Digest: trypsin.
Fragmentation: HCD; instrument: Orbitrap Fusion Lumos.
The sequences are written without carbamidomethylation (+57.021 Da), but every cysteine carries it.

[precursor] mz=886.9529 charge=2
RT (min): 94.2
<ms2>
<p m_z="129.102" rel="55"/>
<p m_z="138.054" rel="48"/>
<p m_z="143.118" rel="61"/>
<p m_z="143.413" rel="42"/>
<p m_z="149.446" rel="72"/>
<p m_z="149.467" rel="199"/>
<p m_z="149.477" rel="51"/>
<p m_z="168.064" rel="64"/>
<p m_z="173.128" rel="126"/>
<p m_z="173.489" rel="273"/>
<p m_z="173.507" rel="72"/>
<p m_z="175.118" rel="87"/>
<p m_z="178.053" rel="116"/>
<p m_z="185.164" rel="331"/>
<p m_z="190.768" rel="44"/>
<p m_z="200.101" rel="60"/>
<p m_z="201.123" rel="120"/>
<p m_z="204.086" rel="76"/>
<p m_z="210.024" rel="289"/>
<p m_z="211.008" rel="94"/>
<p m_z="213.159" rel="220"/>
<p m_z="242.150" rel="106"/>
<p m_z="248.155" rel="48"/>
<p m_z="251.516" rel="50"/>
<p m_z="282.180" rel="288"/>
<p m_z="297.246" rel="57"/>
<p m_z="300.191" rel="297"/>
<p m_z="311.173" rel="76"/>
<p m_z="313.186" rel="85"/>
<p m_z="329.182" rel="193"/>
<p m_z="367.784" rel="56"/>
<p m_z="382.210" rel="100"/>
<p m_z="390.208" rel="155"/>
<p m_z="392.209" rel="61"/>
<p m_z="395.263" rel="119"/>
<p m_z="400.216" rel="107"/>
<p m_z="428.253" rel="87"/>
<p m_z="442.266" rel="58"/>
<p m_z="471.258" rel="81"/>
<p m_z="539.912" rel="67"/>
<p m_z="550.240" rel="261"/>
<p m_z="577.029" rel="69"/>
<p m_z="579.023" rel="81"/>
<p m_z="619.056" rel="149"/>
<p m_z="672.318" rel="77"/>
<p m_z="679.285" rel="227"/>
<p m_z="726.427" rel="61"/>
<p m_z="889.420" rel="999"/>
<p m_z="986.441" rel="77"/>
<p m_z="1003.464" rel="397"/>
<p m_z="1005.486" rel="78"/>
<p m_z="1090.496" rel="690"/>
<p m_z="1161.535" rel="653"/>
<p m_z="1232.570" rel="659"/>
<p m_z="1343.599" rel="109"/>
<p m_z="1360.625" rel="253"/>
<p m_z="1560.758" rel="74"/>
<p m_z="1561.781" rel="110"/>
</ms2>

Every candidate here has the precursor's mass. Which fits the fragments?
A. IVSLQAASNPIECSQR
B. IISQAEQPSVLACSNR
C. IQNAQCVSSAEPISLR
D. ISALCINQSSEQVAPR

A, peptide IVSLQAASNPIECSQR.

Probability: 0.99
Peaks accounted for:
y1: 175.118
y3: 390.208
y4: 550.240
y5: 679.285
y7: 889.420
y8: 1003.464
y9: 1090.496
y10: 1161.535
y11: 1232.570
y12: 1360.625
y14: 1560.758
b2: 213.159
b3: 300.191
y8-NH3: 986.441
y12-NH3: 1343.599
b3-H2O: 282.180
b4-H2O: 395.263
a2: 185.164
int. SL-CO: 173.128
int. QA: 200.101
int. SL: 201.123
int. LQ: 242.150
int. SLQ-H2O: 311.173
int. LQA: 313.186
int. SLQ: 329.182
int. SLQA: 400.216
int. VSLQ: 428.253